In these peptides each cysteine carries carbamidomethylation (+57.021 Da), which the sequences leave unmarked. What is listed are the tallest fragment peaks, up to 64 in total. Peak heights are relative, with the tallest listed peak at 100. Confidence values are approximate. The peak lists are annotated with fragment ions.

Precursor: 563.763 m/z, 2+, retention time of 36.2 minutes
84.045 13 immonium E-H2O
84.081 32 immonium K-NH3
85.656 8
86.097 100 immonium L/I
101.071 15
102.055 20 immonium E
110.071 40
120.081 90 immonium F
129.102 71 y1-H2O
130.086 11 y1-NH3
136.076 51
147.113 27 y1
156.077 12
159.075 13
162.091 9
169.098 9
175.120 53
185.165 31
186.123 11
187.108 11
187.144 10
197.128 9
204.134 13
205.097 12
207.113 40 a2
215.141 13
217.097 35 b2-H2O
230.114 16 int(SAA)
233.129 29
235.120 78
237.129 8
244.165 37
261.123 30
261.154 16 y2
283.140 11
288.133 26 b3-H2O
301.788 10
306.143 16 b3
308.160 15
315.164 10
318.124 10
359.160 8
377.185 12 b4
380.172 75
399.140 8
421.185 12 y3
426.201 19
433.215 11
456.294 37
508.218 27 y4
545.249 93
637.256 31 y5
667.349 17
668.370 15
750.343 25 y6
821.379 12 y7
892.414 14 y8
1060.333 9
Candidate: FSAAIESCNK, 99%
Modifications: only the fixed ones; Calculated mass: 1125.5125 Da; Explained intensity: 43%; Bond coverage: 8 of 9; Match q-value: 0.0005; Specificity: one end was not made by the enzyme; Order not shown by the fragments: F1-S2

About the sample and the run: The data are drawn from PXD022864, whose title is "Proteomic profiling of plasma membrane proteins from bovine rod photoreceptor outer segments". The study's record names Bos taurus and Mus musculus. Proteomic profiling of photoreceptor outer segment plasma membrane proteins using label-free quantitation. These runs are mouse retina serial sections (protein distribution across retinal layers) and mouse rod outer segment absolute quantification runs. enzyme=trypsin. Measured on Q Exactive HF (HCD).